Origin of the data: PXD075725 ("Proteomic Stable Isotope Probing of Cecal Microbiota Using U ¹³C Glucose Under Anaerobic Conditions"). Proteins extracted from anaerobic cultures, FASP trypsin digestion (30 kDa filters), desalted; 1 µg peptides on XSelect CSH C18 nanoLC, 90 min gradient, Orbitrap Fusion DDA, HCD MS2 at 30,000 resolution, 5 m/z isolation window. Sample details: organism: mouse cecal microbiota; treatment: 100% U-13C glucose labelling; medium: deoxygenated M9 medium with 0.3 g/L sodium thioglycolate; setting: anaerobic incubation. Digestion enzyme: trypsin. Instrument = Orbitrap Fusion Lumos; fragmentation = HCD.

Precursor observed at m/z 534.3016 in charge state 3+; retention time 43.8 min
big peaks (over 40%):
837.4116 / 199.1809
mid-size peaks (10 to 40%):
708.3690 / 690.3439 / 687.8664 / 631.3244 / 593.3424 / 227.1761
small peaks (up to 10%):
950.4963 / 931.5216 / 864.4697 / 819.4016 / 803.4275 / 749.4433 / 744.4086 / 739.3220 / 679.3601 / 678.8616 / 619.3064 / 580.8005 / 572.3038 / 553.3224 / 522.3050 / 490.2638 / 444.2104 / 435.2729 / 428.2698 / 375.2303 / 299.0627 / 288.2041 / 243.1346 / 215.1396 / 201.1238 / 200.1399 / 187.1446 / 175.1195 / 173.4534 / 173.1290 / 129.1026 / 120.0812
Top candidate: LLLTNDKLAEDISR
How sure: 0.99
Next best: none
Molecular formula: C69H121N19O24
Theoretical neutral mass: 1599.8832 Da
Share of listed intensity explained: 58%
Bond coverage: 10 of 13
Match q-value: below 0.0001
Order taken from the database: N5-D6, D11-S13
Fragment assignments:
173.1290  int(IS-CO)
175.1195  y1
187.1446  int(LT-CO)
199.1809  a2
201.1238  int(IS)
215.1396  int(LT)
227.1761  b2
444.2104  int(LTND)
490.2638  y4
580.8005  y10++
619.3064  y5
631.3244  y11++
678.8616  y12-H2O++
679.3601  y12-NH3++
687.8664  y12++
690.3439  y6
744.4086  y13++
803.4275  y7
931.5216  y8